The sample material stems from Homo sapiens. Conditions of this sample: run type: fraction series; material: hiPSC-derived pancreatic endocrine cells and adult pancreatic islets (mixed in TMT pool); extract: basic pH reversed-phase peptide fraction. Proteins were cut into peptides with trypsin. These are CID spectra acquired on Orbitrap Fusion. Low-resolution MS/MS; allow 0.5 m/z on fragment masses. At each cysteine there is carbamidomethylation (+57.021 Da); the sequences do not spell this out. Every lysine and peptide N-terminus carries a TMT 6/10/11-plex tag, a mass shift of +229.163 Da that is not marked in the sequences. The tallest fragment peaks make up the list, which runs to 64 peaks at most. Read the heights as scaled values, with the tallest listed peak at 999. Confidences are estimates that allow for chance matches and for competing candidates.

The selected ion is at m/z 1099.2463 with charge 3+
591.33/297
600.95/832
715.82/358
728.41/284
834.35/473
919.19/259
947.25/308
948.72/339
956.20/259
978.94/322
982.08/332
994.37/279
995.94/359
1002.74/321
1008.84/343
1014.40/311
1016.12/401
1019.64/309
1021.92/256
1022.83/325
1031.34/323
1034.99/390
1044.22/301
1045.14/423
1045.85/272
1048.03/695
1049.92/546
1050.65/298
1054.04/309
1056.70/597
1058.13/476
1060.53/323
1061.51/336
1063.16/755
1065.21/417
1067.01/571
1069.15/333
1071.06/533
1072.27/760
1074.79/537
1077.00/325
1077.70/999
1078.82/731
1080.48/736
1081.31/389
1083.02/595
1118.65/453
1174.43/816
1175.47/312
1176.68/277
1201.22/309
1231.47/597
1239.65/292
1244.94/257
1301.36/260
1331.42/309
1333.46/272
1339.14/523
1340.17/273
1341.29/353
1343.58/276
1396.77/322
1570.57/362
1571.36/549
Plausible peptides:
#1 GAGAELKDTQSPSTCSEGLLGWSQK with an M+1 precursor [very weak, 35%]
#2 GAGAELKDTQ[Deamidated]SPSTCSEGLLGWSQK [very weak, 35%]
The extra dalton could be deamidation or an isotope peak.
Measured neutral mass: 3294.717 Da (M+1 peak)
Peak annotations for the leading candidate: y3 591.33, b8++ 600.95, b6 728.41, y5 834.35, y17++ 1048.03, y7 1060.53, b20++ 1231.47, y10 1333.46, b22-H2O++ 1343.58